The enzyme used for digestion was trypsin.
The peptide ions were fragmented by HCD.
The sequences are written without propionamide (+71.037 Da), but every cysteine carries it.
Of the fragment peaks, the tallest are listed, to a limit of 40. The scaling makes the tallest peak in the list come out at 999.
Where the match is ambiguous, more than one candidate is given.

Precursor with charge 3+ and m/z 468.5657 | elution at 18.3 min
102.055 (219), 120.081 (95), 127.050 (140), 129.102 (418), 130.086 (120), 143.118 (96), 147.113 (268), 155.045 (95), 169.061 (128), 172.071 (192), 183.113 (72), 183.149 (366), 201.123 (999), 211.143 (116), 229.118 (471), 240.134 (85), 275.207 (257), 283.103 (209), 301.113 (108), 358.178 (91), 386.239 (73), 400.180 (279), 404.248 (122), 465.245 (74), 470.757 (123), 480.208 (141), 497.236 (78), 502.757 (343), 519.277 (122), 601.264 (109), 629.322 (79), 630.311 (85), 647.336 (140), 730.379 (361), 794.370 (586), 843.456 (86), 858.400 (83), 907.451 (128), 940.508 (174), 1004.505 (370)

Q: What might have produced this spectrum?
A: VEGNPIM(ox)QDEKK
Assignment confidence: confident, 99%

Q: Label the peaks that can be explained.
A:
- 102.055: E immonium
- 129.102: y(1)-H2O
- 130.086: y(1)-NH3
- 147.113: y(1)
- 172.071: internal-GN
- 183.149: internal-PI-CO
- 201.123: a(2)
- 211.143: internal-PI
- 229.118: b(2)
- 275.207: y(2)
- 283.103: internal-EGN-H2O
- 301.113: internal-EGN
- 358.178: internal-PIM(ox)
- 386.239: y(3)-H2O
- 400.180: b(4)
- 404.248: y(3)
- 470.757: y(8)-CH4SO²⁺
- 480.208: b(5)-NH3
- 497.236: b(5)
- 502.757: y(8)²⁺
- 519.277: y(4)
- 601.264: internal-PIM(ox)QD
- 629.322: y(5)-H2O
- 630.311: y(5)-NH3
- 647.336: y(5)
- 794.370: y(6)
- 843.456: y(7)-CH4SO
- 907.451: y(7)
- 940.508: y(8)-CH4SO
- 1004.505: y(8)

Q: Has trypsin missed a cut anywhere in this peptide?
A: 1, namely after K11.

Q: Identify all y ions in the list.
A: y1, y2, y3, y4, y5, y6, y7 and y8.